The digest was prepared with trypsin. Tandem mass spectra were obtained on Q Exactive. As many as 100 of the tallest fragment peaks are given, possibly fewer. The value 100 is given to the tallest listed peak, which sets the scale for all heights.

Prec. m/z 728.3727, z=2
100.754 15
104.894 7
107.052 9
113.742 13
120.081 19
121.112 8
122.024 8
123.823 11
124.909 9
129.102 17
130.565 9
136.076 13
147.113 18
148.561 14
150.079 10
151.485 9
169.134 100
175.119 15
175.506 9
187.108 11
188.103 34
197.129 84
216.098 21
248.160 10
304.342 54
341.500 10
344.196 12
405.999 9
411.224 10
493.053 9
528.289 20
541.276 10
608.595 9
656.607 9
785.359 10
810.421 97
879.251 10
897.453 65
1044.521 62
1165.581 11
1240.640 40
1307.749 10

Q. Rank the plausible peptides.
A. NTPVFSPANPQQR (prob. 0.99)

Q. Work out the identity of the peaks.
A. 169.13 -> PV-CO internal, 810.42 -> y7, 197.13 -> PV internal, 897.45 -> y8, 1044.52 -> y9, 1240.64 -> y11, 188.10 -> a2, 216.10 -> b2, 528.29 -> y4, 120.08 -> imm F, 175.12 -> y1, 344.20 -> PVF internal, 541.28 -> b5-H2O

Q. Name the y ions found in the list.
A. y1, y4, y7, y8, y9 and y11.